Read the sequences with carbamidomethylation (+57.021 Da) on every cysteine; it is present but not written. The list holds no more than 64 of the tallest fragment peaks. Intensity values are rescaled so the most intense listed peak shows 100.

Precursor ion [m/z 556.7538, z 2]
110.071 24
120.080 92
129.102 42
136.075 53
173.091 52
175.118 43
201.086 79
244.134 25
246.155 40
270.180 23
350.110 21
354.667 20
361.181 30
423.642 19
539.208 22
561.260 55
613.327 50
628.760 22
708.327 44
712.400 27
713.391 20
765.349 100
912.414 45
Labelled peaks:
ion	m/z
y1 +R	175.118
y2 +A	246.155
y3 +D	361.181
y5 +AE	561.260
y6 +F	708.327
y6^2	354.667
y7 +G	765.349
y8 +F	912.414
b2 +AE	201.086
a2	173.091
F immonium	120.080
Putative peptide: AEFGFAEDAR
Estimated probability: 99%
Modifications: none | Chemical formula: C49H69N13O17 | Monoisotopic mass: 1111.4934 Da | Precursor mass error: -0.4 ppm | Backbone bonds with an ion: 7 of 9 | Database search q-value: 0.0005 | Source protein: UDP-N-acetylglucosamine--N-acetylmuramyl-(pentapeptide) pyrophosphoryl-undecaprenol N-acetylglucosamine transferase (murG, A0R016) | Position in protein: 197-206 | Protein's organism: Mycolicibacterium smegmatis | Order not fixed by the main ion series: A1-E2, A6-E7

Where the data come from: Sample organism: Mycolicibacterium smegmatis. The sample: material: cells; genotype: CarD-FLAG; treatment: anhydrotetracycline induction; dose: 1 ng/mL anhydrotetracycline; time: stationary phase (24 h); medium: Middlebrook 7H9 with 0.2% glycerol and 0.05% Tween 80; extract: anti-FLAG immunoprecipitation eluate. Digested with trypsin. Mass spectrometer Orbitrap Fusion Lumos, fragmentation HCD.